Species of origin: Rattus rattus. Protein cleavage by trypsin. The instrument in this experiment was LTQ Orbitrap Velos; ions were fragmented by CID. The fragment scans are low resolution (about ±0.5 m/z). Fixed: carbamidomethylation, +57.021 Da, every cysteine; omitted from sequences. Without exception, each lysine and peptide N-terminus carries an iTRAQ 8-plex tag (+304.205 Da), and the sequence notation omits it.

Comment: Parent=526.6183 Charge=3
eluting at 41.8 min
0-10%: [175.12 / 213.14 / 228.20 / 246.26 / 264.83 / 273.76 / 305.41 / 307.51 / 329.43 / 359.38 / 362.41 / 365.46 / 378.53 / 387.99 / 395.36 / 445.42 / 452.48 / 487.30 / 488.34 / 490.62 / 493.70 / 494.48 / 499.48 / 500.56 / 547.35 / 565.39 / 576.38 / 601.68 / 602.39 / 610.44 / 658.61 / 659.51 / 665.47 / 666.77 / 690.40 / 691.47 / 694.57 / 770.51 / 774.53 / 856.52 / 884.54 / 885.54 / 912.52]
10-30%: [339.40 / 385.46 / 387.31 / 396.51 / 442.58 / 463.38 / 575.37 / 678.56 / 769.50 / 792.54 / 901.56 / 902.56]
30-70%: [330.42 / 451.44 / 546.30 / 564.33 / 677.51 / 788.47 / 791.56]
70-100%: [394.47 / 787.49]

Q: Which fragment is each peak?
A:
* 175.12 = y1
* 246.26 = y2
* 359.38 = y3
* 488.34 = y4
* 575.37 = y5
* 690.40 = y6
* 787.49 = y7
* 394.47 = y7++
* 901.56 = y8
* 451.44 = y8++
* 362.41 = b1
* 463.38 = b2
* 564.33 = b3
* 677.51 = b4
* 339.40 = b4++
* 791.56 = b5
* 396.51 = b5++
* 610.44 = b9++
* 228.20 = y2-H2O
* 769.50 = y7-H2O
* 385.46 = y7-H2O++
* 884.54 = y8-NH3
* 774.53 = b5-NH3
* 565.39 = b3 isotope
* 576.38 = y5 isotope
* 678.56 = b4 isotope
* 691.47 = y6 isotope
* 770.51 = y7-H2O isotope
* 788.47 = y7 isotope
* 792.54 = b5 isotope
* 885.54 = y8-NH3 isotope
* 902.56 = y8 isotope

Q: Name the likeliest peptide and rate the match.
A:
* GTTLNPDSEIAR (confidence 99%)

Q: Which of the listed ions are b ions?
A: b1, b2, b3, b4, b5 and b9.

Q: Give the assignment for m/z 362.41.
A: The signal at m/z 362.41 is annotated b1: the first residue (G), charge 1+.

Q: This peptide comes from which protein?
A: Cell adhesion molecule CEACAM1 (Ceacam1, P16573, Rattus norvegicus), residues 70 to 81.